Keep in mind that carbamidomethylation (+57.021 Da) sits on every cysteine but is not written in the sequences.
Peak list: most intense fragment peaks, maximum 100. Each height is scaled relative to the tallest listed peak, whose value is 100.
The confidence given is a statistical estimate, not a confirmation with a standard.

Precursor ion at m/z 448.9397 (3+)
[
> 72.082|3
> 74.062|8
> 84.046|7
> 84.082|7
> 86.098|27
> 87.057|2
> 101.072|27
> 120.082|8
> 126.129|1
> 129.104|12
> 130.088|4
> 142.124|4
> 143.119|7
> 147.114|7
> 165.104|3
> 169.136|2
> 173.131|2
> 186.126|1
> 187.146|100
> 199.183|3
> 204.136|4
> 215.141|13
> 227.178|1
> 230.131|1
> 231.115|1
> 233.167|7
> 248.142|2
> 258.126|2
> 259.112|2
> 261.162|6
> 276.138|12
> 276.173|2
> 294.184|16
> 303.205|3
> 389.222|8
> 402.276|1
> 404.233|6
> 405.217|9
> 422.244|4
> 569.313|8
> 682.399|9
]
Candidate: unidentified
Neutral mass: 1343.797 Da

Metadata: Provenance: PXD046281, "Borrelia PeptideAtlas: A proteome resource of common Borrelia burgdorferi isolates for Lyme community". Sample origin: Borreliella burgdorferi. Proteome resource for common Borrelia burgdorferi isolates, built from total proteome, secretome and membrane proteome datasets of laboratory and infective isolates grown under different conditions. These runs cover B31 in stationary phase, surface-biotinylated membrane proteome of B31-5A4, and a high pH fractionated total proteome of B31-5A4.